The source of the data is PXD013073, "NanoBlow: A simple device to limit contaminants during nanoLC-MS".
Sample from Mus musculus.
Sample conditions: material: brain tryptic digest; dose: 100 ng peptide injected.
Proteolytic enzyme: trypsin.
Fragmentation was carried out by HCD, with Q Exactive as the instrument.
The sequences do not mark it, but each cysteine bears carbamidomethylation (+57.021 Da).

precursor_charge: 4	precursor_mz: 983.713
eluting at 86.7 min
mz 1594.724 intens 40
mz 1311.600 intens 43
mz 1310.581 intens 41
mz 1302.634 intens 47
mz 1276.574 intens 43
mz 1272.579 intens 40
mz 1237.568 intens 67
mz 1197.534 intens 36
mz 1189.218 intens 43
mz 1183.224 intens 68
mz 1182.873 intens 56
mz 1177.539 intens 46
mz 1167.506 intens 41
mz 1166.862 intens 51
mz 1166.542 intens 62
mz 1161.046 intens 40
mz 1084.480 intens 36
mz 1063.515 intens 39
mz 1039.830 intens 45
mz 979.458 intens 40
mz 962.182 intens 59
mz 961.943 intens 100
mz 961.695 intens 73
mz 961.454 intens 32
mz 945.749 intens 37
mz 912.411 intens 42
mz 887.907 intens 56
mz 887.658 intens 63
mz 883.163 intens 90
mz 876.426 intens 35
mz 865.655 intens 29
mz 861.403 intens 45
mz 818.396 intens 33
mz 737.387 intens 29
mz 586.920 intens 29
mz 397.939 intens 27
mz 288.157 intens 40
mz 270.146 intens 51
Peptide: DYFGAHTYELLTKPGEFIHTNWTGHGGSVSSSSYNA picked at isotope +1 (prob. 0.25) or DYFGAHTYELLTKPGEFIHTN[Deamidated]WTGHGGSVSSSSYNA (prob. 0.10) or none of these (prob. 0.65)
Deamidation and a 13C precursor both add about 1 Da.
Explained peaks, taking the likeliest candidate: 1039.830 (b28^3) | 1161.046 (b20^2) | 1197.534 (b10) | 1272.579 (y35^3) | 1302.634 (b22-NH3^2) | 1310.581 (b11)